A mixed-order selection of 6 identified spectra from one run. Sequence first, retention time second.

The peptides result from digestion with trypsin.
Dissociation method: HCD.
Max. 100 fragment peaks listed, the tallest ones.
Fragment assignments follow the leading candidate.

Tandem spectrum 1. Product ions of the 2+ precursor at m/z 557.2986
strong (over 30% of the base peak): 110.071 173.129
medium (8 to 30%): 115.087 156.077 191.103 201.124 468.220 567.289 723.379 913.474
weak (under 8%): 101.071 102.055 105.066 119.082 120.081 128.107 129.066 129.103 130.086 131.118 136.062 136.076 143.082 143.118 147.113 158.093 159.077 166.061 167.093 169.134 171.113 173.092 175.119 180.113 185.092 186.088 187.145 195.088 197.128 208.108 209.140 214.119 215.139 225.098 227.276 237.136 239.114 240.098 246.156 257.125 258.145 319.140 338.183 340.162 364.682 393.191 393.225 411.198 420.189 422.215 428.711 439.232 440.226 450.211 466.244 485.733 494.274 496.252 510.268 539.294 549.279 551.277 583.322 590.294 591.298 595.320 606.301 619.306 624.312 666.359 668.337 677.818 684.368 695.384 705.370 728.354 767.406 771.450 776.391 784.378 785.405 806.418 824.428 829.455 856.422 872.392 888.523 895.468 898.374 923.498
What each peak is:
191.103: y2 +TA
583.322: y6
684.368: y7 +T
913.474: y10 +GAT
201.124: b2 +SI
258.145: b3 +G
668.337: b7
767.406: b8 +V
824.428: b9 +G
923.498: b10 +V
173.092: y2-H2O
666.359: y7-H2O
895.468: y10-H2O
806.418: b9-H2O
173.129: a2
101.071: internal GA-CO
129.066: internal GA
143.118: internal IG-CO
171.113: internal IG
209.140: internal HV-CO
237.136: internal HV
239.114: internal TH
338.183: internal THV
340.162: internal TTH
393.225: internal HVGV
411.198: internal ATTH
439.232: internal TTHV
110.071: H immonium
Best hit: SIGATTHVGVTA (99%)
RT (min): 19.0

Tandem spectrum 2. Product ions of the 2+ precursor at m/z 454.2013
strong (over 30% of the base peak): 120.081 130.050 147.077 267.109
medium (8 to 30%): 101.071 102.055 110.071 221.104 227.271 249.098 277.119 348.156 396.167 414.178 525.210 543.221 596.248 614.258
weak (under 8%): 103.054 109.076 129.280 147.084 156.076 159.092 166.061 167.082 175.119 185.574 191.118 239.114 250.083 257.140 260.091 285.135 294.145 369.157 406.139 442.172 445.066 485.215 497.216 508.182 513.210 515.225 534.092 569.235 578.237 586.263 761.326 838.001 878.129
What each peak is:
147.077: y1 +Q
294.145: y2 +F
267.109: b2 +EH
414.178: b3 +F
543.221: b4 +E
614.258: b5 +A
761.326: b6 +F
130.050: y1-NH3
277.119: y2-NH3
348.156: y3-NH3
249.098: b2-H2O
396.167: b3-H2O
525.210: b4-H2O
596.248: b5-H2O
102.055: a1
239.114: a2
515.225: a4
586.263: a5
257.140: internal HF-CO
285.135: internal HF
485.215: internal HFEA
101.071: Q immonium
110.071: H immonium
120.081: F immonium
Best hit: EHFEAFQ (98%)
RT (min): 21.0

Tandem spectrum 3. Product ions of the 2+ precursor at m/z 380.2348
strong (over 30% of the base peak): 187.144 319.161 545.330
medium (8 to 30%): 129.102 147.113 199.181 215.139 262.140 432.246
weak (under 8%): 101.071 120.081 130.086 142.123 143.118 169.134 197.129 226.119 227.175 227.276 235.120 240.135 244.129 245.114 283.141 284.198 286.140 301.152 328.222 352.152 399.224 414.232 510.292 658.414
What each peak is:
147.113: y1 +K
262.140: y2 +D
319.161: y3 +G
432.246: y4 +L
545.330: y5 +L
658.414: y6 +L
215.139: b2 +TL
328.222: b3 +L
129.102: y1-H2O
130.086: y1-NH3
244.129: y2-H2O
245.114: y2-NH3
301.152: y3-H2O
414.232: y4-H2O
197.129: b2-H2O
187.144: a2
199.181: internal LL-CO
227.175: internal LL
284.198: internal LLG
286.140: internal LGD
399.224: internal LLGD
Best hit: TLLLGDK (99%)
RT (min): 21.0

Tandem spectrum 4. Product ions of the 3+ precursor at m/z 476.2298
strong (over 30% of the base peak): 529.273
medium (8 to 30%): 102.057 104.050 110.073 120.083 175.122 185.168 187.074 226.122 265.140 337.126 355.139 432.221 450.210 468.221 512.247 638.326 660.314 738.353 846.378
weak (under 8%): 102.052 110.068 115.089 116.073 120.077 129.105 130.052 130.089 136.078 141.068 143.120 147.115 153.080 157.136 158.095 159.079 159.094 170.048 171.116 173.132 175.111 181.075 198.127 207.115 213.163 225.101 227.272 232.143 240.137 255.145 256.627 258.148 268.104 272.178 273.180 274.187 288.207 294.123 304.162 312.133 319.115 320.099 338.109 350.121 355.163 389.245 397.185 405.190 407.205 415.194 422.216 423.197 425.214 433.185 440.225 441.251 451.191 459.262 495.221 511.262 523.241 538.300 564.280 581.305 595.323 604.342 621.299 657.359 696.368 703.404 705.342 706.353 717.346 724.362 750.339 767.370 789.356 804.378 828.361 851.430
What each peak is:
175.122: y1 +R
304.162: y2 +E
432.221: y3 +Q
529.273: y4 +P
265.140: y4 2+
660.314: y5 +M
789.356: y6 +E
846.378: y7 +G
181.075: b1 +(carb)-H
268.104: b2 +S
355.139: b3 +S
468.221: b4 +L
581.305: b5 +L
638.326: b6 +G
767.370: b7 +E
158.095: y1-NH3
415.194: y3-NH3
511.262: y4-H2O
512.247: y4-NH3
256.627: y4-NH3 2+
828.361: y7-H2O
337.126: b3-H2O
450.210: b4-H2O
153.080: a1
440.225: a4
355.163: internal PQE
110.073: H immonium
Best hit: (carb)-HSSLLGEMPQER (90%)
RT (min): 32.7

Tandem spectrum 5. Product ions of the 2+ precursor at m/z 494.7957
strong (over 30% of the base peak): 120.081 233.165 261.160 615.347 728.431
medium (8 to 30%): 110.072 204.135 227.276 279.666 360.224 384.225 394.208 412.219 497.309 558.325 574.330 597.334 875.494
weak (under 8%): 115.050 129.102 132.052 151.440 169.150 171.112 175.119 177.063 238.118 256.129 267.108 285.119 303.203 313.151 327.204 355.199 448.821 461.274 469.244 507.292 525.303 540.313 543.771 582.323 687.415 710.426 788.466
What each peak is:
204.135: y2 +GK
303.203: y3 +V
360.224: y4 +G
461.274: y5 +T
558.325: y6 +P
279.666: y6 2+
615.347: y7 +G
728.431: y8 +L
875.494: y9 +F
261.160: b2 +LF
129.102: y1-H2O
540.313: y6-H2O
597.334: y7-H2O
710.426: y8-H2O
233.165: a2
171.112: internal LG
238.118: internal GPT-H2O
256.129: internal GPT
313.151: internal GPTG
355.199: internal PTGV
412.219: internal PTGVG
120.081: F immonium
Best hit: LFLGPTGVGK (99%)
RT (min): 33.9

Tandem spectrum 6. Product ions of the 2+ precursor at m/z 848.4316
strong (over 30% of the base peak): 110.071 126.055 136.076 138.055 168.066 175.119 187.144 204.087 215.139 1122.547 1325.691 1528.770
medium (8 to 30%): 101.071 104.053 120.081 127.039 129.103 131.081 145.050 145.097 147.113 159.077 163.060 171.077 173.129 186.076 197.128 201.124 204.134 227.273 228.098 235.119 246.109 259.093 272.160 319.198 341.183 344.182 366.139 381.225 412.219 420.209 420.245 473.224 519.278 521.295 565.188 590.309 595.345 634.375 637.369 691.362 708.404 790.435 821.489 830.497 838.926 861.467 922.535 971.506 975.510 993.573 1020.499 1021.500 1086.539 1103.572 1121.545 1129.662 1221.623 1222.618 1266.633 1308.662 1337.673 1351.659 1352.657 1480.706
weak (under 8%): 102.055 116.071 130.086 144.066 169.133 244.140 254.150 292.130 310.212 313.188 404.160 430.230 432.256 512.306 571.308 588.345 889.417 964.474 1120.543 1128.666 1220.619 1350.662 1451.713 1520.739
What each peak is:
147.113: y1 +K
204.134: y2 +G
420.209: y4 +SE
519.278: y5 +V
590.309: y6 +A
691.362: y7 +T
790.435: y8 +V
861.467: y9 +A
975.510: y10 +N
1103.572: y11 +Q
1266.633: y12 +Y
1337.673: y13 +A
159.077: b2 +SA
246.109: b3 +S
430.230: b5 +LA
129.103: y1-H2O
130.086: y1-NH3
1086.539: y11-NH3
228.098: b3-H2O
341.183: b4-H2O
412.219: b5-H2O
131.081: a2
254.150: internal ASL-H2O
272.160: internal ASL
101.071: Q immonium
102.055: E immonium
136.076: Y immonium
Best hit: SASLAYQNAVTAVSEGK (99%)
RT (min): 36.4